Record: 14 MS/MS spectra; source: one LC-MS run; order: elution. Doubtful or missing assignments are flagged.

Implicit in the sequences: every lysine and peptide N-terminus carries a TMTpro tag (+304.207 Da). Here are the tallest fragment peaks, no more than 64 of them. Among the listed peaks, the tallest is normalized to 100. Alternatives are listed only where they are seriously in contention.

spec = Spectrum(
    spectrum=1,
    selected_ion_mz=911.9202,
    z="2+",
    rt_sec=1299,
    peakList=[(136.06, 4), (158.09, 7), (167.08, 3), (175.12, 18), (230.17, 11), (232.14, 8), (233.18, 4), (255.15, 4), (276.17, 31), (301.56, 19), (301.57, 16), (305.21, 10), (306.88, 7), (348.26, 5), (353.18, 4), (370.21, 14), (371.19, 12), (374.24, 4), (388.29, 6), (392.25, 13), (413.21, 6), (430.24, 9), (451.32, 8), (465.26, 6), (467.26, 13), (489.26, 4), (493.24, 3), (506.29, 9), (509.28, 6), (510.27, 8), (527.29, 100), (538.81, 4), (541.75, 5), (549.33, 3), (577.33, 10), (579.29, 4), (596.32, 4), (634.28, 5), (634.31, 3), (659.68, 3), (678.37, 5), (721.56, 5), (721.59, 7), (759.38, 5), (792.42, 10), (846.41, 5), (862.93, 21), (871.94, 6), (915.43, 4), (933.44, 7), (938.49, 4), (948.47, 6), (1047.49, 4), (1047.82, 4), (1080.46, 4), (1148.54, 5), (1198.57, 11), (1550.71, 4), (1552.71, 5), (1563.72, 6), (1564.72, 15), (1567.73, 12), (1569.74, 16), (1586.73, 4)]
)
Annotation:
y1	175.12
y2	232.14
y4	430.24
y5	527.29
b1	392.25
b2	506.29
b3	577.33
b4	678.37
b5	792.42
y1-NH3	158.09
y4-NH3	413.21
y5-H2O	509.28
y5-NH3	510.27
y6-H3PO4	596.32
y7-H3PO4	759.38
y8-H3PO4	846.41
y9-H3PO4	933.44
y10-H3PO4	1047.49
y11-H3PO4	1148.54
b2-NH3	489.26
b7-H2O	948.47
b9-H3PO4	1198.57
a3	549.33
p-H3PO4(2+)	862.93
int PPTG	353.18
intact tag	305.21
Top candidate: SNATNSSYS[Phospho]PPTGR
Conf.: 98%
Not ruled out: none in contention
Explained intensity: 50%; Source protein: Rho guanine nucleotide exchange factor TIAM1 (Tiam1, Q60610); Position in protein: 350-363; Organism: Mus musculus; Order taken from the database: S6-S9, P11-T12

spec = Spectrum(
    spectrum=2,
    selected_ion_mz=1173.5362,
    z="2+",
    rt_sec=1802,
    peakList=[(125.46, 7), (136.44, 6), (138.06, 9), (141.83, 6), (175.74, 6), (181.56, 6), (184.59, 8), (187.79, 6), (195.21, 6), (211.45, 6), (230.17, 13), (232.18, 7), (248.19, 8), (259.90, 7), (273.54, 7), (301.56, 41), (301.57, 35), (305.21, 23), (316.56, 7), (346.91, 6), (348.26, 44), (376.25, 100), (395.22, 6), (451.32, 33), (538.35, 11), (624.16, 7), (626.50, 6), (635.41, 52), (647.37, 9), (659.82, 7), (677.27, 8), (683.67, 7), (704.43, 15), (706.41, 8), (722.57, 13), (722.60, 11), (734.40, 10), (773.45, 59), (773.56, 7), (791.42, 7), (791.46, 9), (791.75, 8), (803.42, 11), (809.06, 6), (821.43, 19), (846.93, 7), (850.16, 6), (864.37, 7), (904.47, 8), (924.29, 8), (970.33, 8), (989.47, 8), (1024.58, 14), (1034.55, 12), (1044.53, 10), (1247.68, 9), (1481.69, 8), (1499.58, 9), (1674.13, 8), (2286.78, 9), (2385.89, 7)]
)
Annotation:
y1	451.32
y2	538.35
y3	635.41
b1	376.25
b4	647.37
b5	734.40
b6	821.43
y4-H3PO4	704.43
y5-H3PO4	791.46
y9-H2O(2+)	677.27
b6-H2O	803.42
b9-H3PO4	1044.53
a1	348.26
a5	706.41
intact tag	305.21
Top candidate: APSSSSPGS[Phospho]PM[Oxidation]ASS[Phospho]PSK
Conf.: 95%
Not ruled out: none in contention
Explained intensity: 44%; Source protein: Golgi-specific brefeldin A-resistance guanine nucleotide exchange factor 1 (Gbf1, Q6DFZ1); Position in protein: 1778-1794; Organism: Mus musculus; Order taken from the database: P2-S4, P7-S14

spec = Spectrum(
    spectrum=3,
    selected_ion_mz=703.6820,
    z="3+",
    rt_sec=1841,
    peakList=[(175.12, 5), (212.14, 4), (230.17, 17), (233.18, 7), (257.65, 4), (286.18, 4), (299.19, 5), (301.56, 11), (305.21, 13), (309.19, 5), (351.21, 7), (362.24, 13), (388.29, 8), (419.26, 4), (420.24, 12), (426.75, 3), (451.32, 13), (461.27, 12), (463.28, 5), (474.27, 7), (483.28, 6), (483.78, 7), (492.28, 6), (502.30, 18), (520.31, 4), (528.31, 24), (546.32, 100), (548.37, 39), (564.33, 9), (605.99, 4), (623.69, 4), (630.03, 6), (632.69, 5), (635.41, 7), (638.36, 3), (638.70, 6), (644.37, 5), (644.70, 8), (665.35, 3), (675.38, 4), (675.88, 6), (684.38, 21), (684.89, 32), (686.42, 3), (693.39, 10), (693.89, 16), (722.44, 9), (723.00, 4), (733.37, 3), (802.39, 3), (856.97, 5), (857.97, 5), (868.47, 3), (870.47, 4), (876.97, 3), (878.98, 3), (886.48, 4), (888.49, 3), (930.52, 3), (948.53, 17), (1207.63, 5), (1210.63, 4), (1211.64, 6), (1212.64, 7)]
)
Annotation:
y1	451.32
y2	548.37
y3	635.41
y4	722.44
y6	948.53
y10(2+)	733.37
b1	362.24
b2	463.28
y6-H2O	930.52
y10-H3PO4(2+)	684.38
b3-H3PO4	546.32
int PPR	351.21
intact tag	305.21
y10-H3PO4(2+) 13C	684.89
Top candidate: GTT[Phospho]PPRS[Phospho]PESSPK
Conf.: 95%
Not ruled out: none in contention
Explained intensity: 46%; Source protein: Junctophilin-1 (Jph1, Q9ET80); Position in protein: 459-471; Organism: Mus musculus; Order taken from the database: P4-S7, P8-E9

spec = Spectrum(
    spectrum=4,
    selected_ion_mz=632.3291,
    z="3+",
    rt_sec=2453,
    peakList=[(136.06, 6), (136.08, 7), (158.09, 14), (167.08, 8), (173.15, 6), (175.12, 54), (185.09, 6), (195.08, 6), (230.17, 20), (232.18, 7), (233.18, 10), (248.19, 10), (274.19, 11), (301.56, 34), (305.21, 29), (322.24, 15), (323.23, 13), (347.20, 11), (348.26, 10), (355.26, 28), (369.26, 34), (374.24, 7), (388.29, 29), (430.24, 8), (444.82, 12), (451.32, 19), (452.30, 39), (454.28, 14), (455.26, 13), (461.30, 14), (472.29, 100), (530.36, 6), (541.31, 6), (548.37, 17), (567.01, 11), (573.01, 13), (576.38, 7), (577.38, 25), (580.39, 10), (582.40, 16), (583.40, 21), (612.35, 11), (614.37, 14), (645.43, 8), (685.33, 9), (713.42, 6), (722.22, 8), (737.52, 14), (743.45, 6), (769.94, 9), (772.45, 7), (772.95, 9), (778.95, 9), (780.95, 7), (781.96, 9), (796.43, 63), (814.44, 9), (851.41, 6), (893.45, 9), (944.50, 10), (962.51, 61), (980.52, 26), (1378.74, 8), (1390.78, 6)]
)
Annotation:
y1	175.12
y2	274.19
y4	472.29
b1	737.52
b1(2+)	369.26
y1-NH3	158.09
y4-H2O	454.28
y4-NH3	455.26
y5-H3PO4	541.31
y6-H3PO4	612.35
y8-H3PO4	796.43
b3-H3PO4(2+)	452.30
intact tag	305.21
Top candidate: KPS[Phospho]PSAS[Phospho]PTVR
Conf.: 98%
Not ruled out: none in contention
Explained intensity: 38%; Source protein: MICAL-like protein 1 (Micall1, Q8BGT6); Position in protein: 645-655; Organism: Mus musculus; Order taken from the database: P2-S7, P8-T9

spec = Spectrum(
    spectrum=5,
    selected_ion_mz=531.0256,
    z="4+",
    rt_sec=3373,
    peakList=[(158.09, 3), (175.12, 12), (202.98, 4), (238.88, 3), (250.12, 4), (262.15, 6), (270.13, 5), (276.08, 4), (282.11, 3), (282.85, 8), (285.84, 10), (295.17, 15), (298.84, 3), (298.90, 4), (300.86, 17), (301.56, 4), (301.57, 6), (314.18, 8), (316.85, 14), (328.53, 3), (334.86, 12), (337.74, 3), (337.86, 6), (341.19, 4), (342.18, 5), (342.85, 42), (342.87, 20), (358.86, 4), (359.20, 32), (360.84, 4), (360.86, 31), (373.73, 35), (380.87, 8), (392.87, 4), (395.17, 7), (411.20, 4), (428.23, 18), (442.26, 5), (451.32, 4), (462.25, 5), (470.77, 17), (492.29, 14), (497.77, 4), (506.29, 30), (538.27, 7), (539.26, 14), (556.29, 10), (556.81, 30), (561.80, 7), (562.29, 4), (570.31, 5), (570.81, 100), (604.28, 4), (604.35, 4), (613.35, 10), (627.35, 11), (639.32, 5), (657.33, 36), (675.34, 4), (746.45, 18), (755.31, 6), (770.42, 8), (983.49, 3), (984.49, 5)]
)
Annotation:
y1	175.12
y2	262.15
y3	359.20
y6	755.31
b4	746.45
b4(2+)	373.73
b5(2+)	442.26
b5(3+)	295.17
b6(2+)	470.77
b6(3+)	314.18
b7(2+)	506.29
b7(3+)	337.86
b8(2+)	570.81
b8(3+)	380.87
b9(2+)	627.35
y1-NH3	158.09
y3-H2O	341.19
y3-NH3	342.18
y4-H3PO4	428.23
y5-H3PO4	556.29
y6-H3PO4	657.33
y7-H3PO4	770.42
b6-NH3(2+)	462.25
b7-NH3(2+)	497.77
b8-H2O(2+)	561.80
b8-NH3(2+)	562.29
int HGAE	395.17
Top candidate: ARVDHGAEIITQS[Phospho]PSR
Conf.: 99%
Not ruled out: none in contention
Explained intensity: 56%; Source protein: Microtubule-associated protein 2 (Map2, P20357); Position in protein: 1771-1786; Organism: Mus musculus; Order taken from the database: A1-D4, T11-S13

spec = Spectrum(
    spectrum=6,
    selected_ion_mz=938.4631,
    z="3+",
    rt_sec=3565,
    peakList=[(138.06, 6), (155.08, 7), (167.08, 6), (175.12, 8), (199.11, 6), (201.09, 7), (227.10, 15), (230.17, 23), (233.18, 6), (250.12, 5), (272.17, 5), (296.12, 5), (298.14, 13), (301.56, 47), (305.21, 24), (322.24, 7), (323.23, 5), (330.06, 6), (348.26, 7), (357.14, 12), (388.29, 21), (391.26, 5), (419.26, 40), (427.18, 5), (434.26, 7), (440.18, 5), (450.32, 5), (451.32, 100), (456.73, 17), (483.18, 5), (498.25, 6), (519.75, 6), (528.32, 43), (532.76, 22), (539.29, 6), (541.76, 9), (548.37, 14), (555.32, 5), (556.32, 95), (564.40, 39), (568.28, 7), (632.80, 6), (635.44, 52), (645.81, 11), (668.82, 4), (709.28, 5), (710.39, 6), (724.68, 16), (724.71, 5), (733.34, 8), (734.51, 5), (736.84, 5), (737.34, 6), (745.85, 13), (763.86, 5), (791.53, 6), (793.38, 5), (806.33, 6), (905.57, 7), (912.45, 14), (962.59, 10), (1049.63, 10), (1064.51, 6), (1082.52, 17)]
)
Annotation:
y1	451.32
y2	564.40
y3	635.44
y4	734.51
y5	791.53
y7	905.57
y8	962.59
y9	1049.63
b1	419.26
b2	556.32
b4	710.39
b6	912.45
b6(2+)	456.73
b2-NH3	539.29
b7-H3PO4(2+)	498.25
b8-H3PO4	1082.52
b8-H3PO4(2+)	541.76
a1	391.26
a2	528.32
int PG	155.08
int PE-CO	199.11
int EA	201.09
int PE	227.10
int PEA	298.14
int PGSD	357.14
int PEAE	427.18
intact tag	305.21
Top candidate: NHPGSDT[Phospho]SPEAEASSGGGGVALK
Conf.: 65%
Not ruled out: NHPGSDTS[Phospho]PEAEASSGGGGVALK, 30%
Localization is not certain.
Source protein: Large neutral amino acids transporter small subunit 2 (Slc7a8, Q9QXW9); Position in protein: 14-36; Organism: Mus musculus

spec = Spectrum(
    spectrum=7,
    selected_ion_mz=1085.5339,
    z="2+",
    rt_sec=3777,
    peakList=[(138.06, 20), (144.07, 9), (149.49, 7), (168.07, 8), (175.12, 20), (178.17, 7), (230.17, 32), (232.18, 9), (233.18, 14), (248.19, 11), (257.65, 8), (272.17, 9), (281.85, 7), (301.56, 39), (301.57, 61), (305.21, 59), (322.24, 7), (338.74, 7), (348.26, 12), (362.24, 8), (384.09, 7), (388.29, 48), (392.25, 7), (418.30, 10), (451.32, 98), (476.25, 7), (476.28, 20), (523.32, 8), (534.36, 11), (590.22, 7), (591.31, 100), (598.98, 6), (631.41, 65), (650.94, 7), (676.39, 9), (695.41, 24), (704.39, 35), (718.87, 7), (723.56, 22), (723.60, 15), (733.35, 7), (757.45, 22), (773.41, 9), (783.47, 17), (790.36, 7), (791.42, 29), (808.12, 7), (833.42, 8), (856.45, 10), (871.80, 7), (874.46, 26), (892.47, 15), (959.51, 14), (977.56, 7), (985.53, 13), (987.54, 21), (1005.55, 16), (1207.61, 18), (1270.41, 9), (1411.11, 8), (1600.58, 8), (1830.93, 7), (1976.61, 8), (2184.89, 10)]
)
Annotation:
y1	451.32
y3	695.41
b1	362.24
b2	476.28
b3	591.31
b4	704.39
b5	791.42
b6	892.47
b7	1005.55
b9	1207.61
y2-CH4SO	534.36
y3-CH4SO	631.41
b5-H2O	773.41
b6-H2O	874.46
b7-H2O	987.54
a4	676.39
a7	977.56
intact tag	305.21
Top candidate: GNDLSTISDTS[Phospho]PM[Oxidation]K
Conf.: 85%
Not ruled out: GNDLSTISDT[Phospho]SPM[Oxidation]K, 15%
Localization is not certain.
Explained intensity: 49%; Source protein: Voltage-dependent P/Q-type calcium channel subunit alpha-1A (Cacna1a, P97445); Position in protein: 2061-2074; Organism: Mus musculus; Order taken from the database: S8-D9, T10-S11, P12-M13

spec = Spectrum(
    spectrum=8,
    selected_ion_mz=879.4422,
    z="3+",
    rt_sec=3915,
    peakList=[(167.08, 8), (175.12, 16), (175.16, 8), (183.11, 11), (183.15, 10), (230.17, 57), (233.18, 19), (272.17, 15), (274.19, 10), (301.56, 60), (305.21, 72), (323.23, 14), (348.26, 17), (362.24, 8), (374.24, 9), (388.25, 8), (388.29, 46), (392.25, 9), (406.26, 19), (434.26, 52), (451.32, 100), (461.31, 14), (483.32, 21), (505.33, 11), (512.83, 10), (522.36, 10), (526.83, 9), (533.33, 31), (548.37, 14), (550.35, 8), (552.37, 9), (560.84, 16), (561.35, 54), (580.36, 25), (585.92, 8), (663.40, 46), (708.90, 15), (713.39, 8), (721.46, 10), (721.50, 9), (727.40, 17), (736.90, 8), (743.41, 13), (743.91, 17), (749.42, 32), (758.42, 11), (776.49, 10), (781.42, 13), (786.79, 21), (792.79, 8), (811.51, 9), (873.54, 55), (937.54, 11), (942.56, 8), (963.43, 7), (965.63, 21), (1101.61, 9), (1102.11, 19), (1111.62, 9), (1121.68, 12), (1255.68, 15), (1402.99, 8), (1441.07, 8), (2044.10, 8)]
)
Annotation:
y1	451.32
y2	580.36
y3	727.40
y5	937.54
b1	434.26
b2	533.33
b3	965.63
b3(2+)	483.32
b4(2+)	526.83
y3-CH4SO	663.40
y4-CH4SO	776.49
y5-CH4SO	873.54
b5-H3PO4	1121.68
b5-H3PO4(2+)	561.35
a1	406.26
a2	505.33
intact tag	305.21
Top candidate: EVKSS[Phospho]PSES[Phospho]PLM[Oxidation]EK
Conf.: 80%
Not ruled out: EVKSS[Phospho]PS[Phospho]ESPLM[Oxidation]EK, 15%
Localization is not certain.
Source protein: Sodium-dependent phosphate transporter 1 (Slc20a1, Q61609); Position in protein: 265-278; Organism: Mus musculus

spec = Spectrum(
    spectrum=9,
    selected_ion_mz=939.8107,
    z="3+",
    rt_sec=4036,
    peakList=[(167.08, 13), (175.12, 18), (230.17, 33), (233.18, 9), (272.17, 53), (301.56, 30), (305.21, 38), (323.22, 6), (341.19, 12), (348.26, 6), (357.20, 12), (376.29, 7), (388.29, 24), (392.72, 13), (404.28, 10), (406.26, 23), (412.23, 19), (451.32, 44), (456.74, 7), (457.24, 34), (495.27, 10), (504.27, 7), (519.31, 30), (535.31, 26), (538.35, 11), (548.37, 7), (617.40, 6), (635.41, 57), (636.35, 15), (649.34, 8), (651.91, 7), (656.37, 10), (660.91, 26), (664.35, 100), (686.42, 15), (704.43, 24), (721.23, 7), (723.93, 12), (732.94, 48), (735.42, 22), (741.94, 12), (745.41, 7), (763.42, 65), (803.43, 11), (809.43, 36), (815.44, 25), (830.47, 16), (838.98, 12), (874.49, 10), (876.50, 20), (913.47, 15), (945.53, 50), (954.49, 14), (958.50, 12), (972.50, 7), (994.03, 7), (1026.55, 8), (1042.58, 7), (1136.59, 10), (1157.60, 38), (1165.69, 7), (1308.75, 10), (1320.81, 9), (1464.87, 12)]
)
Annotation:
y1	451.32
y2	538.35
y3	635.41
b1	406.26
b2	535.31
b3	664.35
b4	763.42
b5	876.50
y3-H2O	617.40
y4-H3PO4	704.43
y7-H3PO4	1320.81
y7-H3PO4(2+)	660.91
y9-H3PO4	1464.87
y9-H3PO4(2+)	732.94
y11-H3PO4(2+)	838.98
b4-H2O	745.41
b6-H3PO4	945.53
b7-H3PO4	1042.58
b8-H3PO4	1157.60
a3	636.35
a4	735.42
intact tag	305.21
Top candidate: TEEVLS[Phospho]PDGSPSKS[Phospho]PSK
Conf.: 95%
Not ruled out: none in contention
Explained intensity: 52%; Source protein: Gamma-adducin (Add3, Q9QYB5); Position in protein: 668-684; Organism: Mus musculus; Order taken from the database: S6-S14

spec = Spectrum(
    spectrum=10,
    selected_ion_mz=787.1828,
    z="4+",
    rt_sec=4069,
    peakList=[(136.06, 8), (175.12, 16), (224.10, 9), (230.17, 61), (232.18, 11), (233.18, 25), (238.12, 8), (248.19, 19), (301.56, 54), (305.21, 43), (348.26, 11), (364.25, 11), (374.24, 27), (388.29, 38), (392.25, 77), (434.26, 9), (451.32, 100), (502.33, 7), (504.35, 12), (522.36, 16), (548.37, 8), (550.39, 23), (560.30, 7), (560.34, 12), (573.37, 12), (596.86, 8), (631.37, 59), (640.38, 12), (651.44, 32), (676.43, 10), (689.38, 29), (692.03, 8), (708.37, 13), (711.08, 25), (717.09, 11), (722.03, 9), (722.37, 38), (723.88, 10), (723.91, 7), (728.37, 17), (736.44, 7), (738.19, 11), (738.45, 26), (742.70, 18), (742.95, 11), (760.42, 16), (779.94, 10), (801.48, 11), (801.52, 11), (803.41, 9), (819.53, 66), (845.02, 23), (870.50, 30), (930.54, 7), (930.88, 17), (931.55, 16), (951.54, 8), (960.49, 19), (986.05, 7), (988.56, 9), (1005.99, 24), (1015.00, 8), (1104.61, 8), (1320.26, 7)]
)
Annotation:
y1	451.32
y2	550.39
y3	651.44
y5	819.53
b1	392.25
b3	560.34
b4	689.38
b5	760.42
b6(2+)	596.86
y5-H2O	801.52
y8-H2O(2+)	736.44
y11-H3PO4(2+)	845.02
b7-H3PO4(2+)	631.37
b10-H3PO4(2+)	779.94
a1	364.25
int PAEAK	801.48
intact tag	305.21
Top candidate: SPAEAKS[Phospho]PAEAKS[Phospho]PATVK
Conf.: 99%
Not ruled out: none in contention
Explained intensity: 42%; Source protein: Neurofilament heavy polypeptide (Nefh, P19246); Position in protein: 625-642; Organism: Mus musculus; Order taken from the database: P2-A3, S7-S13, P14-A15

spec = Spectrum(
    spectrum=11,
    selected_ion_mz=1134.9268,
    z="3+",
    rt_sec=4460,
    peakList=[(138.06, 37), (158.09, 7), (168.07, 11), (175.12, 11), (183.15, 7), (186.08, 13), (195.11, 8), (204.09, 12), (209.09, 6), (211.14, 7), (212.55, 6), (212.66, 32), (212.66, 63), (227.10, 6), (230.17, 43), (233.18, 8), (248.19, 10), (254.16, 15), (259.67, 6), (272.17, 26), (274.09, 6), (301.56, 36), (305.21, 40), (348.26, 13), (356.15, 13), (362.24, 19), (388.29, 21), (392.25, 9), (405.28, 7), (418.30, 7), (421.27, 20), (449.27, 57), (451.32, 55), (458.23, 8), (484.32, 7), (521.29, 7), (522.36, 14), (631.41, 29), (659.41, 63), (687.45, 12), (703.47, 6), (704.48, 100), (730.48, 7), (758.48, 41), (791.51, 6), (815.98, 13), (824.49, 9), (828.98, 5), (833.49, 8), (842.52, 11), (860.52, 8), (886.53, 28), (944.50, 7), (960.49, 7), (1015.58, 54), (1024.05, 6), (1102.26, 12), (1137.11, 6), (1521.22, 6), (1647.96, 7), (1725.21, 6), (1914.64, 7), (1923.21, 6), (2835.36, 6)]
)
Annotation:
y1	451.32
y3	704.48
y4	791.51
b1	362.24
b2	449.27
b4	659.41
b5	758.48
b6	886.53
b7	1015.58
y3-NH3	687.45
y5-H3PO4	860.52
y9-H3PO4	1647.96
y9-H3PO4(2+)	824.49
a2	421.27
a4	631.41
a5	730.48
p-H3PO4(3+)	1102.26
int PI-CO	183.15
int EP-H2O	209.09
int PI	211.14
int EP	227.10
int PR	254.16
int EPE	356.15
intact tag	305.21
Top candidate: GSPIVQEPEEASEPKEES[Phospho]SPRK
Conf.: 55%
Not ruled out: GSPIVQEPEEASEPKEESS[Phospho]PRK, 40%
Localization is not certain.
Source protein: Ankyrin-2 (Ank2, Q8C8R3); Position in protein: 3763-3784; Organism: Mus musculus

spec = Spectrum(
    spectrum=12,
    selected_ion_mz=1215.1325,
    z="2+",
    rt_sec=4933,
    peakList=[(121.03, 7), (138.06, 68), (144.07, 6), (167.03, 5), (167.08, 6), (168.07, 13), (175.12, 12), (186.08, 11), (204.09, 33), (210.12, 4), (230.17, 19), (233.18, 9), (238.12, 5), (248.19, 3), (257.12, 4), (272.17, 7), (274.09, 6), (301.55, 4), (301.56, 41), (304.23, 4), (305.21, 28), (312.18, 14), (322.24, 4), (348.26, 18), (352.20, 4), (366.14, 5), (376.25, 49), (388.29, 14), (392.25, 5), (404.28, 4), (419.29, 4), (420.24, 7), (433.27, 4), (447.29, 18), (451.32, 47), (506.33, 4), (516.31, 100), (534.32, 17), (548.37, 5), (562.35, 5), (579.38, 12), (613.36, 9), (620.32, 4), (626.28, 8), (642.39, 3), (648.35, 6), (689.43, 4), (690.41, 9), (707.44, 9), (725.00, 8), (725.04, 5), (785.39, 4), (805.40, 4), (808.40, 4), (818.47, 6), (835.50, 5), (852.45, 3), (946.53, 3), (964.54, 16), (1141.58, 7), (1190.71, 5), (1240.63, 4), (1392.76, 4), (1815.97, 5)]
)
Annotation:
y1	451.32
y2	579.38
y3	707.44
y4	835.50
y5	964.54
y7	1190.71
y9	1392.76
y14	1815.97
b1	376.25
b2	447.29
b5	808.40
y2-NH3	562.35
y3-H2O	689.43
y3-NH3	690.41
y4-NH3	818.47
y5-H2O	946.53
b3-H3PO4	516.31
b4-H3PO4	613.36
b10-H3PO4	1141.58
a1	348.26
a2	419.29
int QQ	257.12
intact tag	305.21
Top candidate: AAS[Phospho]PPASASDLIEQQQK
Conf.: 95%
Not ruled out: AASPPAS[Phospho]ASDLIEQQQK, 5%
Localization is not certain.
Explained intensity: 48%; Source protein: Striatin-interacting protein 1 (Strip1, Q8C079); Position in protein: 333-349; Organism: Mus musculus; Order taken from the database: A6-A8, S9-D10

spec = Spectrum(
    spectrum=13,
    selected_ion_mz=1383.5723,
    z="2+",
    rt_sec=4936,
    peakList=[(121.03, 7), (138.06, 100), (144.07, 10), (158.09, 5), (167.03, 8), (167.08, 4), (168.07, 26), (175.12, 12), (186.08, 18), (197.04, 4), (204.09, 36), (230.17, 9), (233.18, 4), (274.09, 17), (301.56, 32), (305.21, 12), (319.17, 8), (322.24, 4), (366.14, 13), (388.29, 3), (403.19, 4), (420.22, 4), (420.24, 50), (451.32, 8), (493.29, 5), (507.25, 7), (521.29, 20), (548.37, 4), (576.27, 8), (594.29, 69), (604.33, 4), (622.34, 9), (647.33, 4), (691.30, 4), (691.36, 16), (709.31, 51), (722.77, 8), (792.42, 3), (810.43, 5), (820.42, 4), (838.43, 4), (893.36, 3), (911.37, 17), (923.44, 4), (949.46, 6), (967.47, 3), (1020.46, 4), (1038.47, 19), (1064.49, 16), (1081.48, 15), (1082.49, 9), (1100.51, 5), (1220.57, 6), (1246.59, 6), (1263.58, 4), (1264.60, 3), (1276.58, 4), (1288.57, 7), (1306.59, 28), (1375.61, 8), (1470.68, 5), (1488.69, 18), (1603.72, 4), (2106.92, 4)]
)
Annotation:
y1	175.12
y3	319.17
y4	420.22
y5	507.25
y6	594.29
y7	709.31
y9	911.37
y11	1081.48
y13	1306.59
b1	420.24
b2	521.29
b3	622.34
y1-NH3	158.09
y4-NH3	403.19
y6-H2O	576.27
y7-H2O	691.30
y9-H2O	893.36
y13-H2O	1288.57
y14-H3PO4	1375.61
y15-H3PO4	1488.69
y16-H3PO4	1603.72
b3-H2O	604.33
b4-H3PO4	691.36
b5-H3PO4	838.43
b6-H3PO4	967.47
b7-H3PO4	1082.49
a2	493.29
intact tag	305.21
Top candidate: DTTS[Phospho]FEDIS[Phospho]PQGISDDSSTGSR
Conf.: 98%
Not ruled out: none in contention
Explained intensity: 49%; Order taken from the database: S4-S9, P10-Q11, G12-I13, S14-D15, G20-S21

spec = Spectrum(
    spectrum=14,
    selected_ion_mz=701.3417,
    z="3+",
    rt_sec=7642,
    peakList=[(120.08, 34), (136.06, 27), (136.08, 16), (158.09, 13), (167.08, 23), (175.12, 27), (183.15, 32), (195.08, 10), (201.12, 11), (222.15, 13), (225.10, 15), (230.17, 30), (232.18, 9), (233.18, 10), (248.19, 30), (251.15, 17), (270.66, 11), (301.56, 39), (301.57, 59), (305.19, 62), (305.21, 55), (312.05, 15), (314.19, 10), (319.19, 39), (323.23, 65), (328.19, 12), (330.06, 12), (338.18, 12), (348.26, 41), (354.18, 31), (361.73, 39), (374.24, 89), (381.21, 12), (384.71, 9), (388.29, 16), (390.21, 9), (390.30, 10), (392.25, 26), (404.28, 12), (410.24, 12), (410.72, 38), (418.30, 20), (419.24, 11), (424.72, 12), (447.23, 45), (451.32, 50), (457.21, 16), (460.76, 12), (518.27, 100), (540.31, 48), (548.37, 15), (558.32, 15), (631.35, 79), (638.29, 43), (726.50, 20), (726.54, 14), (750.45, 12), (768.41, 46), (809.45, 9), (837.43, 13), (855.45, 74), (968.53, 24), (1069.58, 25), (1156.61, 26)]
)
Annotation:
y1	175.12
y4	390.21
y5	447.23
y6	518.27
y7	631.35
y8	768.41
y8(2+)	384.71
y9	855.45
y10	968.53
y11	1069.58
y12	1156.61
y1-NH3	158.09
y9-H2O	837.43
b3-H3PO4	638.29
int LSH	338.18
intact tag	305.21
Top candidate: S[Phospho]PS[Phospho]PISTLSHLAGSAGR
Conf.: 75%
Not ruled out: SPS[Phospho]PIS[Phospho]TLSHLAGSAGR, 10%; S[Phospho]PSPIS[Phospho]TLSHLAGSAGR, 10%
Localization is not certain.
Source protein: Metabotropic glutamate receptor 5 (Grm5, Q3UVX5); Position in protein: 1014-1030; Organism: Mus musculus

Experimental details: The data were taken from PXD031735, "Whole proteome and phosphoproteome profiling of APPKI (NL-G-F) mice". Sample source (organism): Mus musculus. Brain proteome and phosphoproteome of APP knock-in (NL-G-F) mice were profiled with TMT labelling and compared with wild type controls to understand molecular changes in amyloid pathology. Sample details: material: brain. Proteolytic enzyme: trypsin. Acquisition details: instrument Q Exactive HF, fragmentation HCD.